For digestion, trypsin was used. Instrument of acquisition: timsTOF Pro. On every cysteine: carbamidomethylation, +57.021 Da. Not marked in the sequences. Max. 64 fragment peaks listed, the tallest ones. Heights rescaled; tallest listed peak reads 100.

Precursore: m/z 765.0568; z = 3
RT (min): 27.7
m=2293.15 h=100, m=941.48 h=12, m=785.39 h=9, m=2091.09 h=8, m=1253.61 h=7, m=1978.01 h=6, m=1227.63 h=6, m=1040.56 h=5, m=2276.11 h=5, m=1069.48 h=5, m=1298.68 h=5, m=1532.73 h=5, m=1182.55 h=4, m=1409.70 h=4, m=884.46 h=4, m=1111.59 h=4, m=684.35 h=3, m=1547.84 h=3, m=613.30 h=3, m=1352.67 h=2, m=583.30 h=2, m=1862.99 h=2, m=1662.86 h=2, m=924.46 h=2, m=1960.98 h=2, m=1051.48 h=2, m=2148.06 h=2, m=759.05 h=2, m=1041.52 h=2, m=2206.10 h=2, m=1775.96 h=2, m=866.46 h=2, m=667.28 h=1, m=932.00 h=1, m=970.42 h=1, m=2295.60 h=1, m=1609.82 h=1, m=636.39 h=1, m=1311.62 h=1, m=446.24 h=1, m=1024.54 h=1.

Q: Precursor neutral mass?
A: Mass (neutral) 2292.149 Da, computed as (m/z − 1.00728) × 3.

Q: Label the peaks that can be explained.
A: 446.24 y4, 583.30 y5 +H, 684.35 y6 +T, 785.39 y7 +T, 884.46 y8 +V, 941.48 y9 +G, 1040.56 y10 +V, 1111.59 y11 +A, 1547.84 y15, 1662.86 y16 +D, 1775.96 y17 +L, 1862.99 y18 +S, 932.00 y18++, 1978.01 y19 +D, 2091.09 y20 +L, 2206.10 y21 +D, 970.42 b9, 1069.48 b10 +V, 1182.55 b11 +L, 1253.61 b12 +A, 1352.67 b13 +V, 1409.70 b14 +G, 1609.82 b16 +VT, 924.46 b18++ +TH, 866.46 y8-H2O, 1960.98 y19-NH3, 1051.48 b10-H2O, 759.05 p-H2O+++, 2293.15 p

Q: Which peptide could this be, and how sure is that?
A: SDLDSLDHSVLAVGVTTHNGQK
ID confidence: near certain

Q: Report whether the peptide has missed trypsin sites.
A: No, none.

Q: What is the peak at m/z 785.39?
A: The signal at m/z 785.39 is annotated y7: the last 7 residues (TTHNGQK), charge 1+.